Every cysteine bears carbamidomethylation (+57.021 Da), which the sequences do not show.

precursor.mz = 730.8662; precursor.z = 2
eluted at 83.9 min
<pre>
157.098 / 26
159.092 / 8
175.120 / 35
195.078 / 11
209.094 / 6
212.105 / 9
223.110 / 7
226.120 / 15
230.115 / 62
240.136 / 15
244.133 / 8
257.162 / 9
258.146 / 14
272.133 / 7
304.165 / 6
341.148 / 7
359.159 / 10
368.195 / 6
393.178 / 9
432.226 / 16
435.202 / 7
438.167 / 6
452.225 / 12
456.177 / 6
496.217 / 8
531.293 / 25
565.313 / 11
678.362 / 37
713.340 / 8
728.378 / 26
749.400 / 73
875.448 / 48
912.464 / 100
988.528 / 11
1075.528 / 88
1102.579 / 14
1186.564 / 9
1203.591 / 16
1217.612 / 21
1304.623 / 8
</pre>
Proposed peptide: GVTQYYAFVQER
Certainty: near certain
Modified residues: none | Calculated mass: 1459.7096 Da | Matched intensity: 67% | Cleavages seen: 10 of 11 | Protein match: RNA helicase (A0A8R2LZM7) | Residues: 268-279 | Observed mass: 1459.718 Da
Peak labels:
175.120 → y1
304.165 → y2
432.226 → y3
531.293 → y4
678.362 → y5
749.400 → y6
912.464 → y7
1075.528 → y8
1203.591 → y9
157.098 → b2
258.146 → b3
1186.564 → y9-NH3
240.136 → b3-H2O
368.195 → b4-H2O
212.105 → internal TQ-H2O
230.115 → internal TQ
393.178 → internal TQY

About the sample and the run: Origin (species): Bombyx mori. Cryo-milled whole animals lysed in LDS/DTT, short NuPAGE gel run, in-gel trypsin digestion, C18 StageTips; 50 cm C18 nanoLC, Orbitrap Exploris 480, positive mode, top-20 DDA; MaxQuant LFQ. The proteins had been digested by trypsin. Instrument used: Orbitrap Exploris 480. Fragmentation used: HCD.